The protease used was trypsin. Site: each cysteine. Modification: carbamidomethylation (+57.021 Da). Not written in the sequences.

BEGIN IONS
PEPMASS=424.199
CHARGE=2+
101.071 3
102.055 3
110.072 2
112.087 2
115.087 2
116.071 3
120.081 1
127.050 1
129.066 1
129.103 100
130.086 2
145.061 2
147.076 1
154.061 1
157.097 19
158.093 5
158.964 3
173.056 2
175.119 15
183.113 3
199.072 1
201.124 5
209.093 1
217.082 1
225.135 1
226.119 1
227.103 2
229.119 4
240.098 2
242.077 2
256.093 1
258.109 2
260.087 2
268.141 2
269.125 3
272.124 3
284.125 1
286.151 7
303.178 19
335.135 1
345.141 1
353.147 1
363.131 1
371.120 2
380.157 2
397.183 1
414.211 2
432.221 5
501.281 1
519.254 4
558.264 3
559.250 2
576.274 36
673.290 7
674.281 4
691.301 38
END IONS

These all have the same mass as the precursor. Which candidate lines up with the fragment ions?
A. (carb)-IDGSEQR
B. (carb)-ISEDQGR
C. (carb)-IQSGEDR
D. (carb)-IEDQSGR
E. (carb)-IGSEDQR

A ((carb)-IDGSEQR). The counts of b and y ions that match are 8 for A, 4 for B, 4 for C, 4 for D and 5 for E.

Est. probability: 0.85
Assigned peaks:
101.071 → Imm-Q
102.055 → Imm-E
112.087 → Imm-R-NH3
127.050 → internal GS-H2O
129.103 → a_1+
145.061 → internal GS
157.097 → b_1+
158.093 → y_1-NH3+
173.056 → internal DG
175.119 → y_1+
199.072 → internal SE-H2O
217.082 → internal SE
240.098 → internal EQ-H2O
242.077 → internal DGS-H2O
258.109 → internal EQ
260.087 → internal DGS
272.124 → b_2+
286.151 → y_2-NH3+
303.178 → y_2+
345.141 → internal SEQ
414.211 → y_3-H2O+
432.221 → y_3+
519.254 → y_4+
558.264 → y_5-H2O+
559.250 → y_5-NH3+
576.274 → y_5+
674.281 → y_6-NH3+
691.301 → y_6+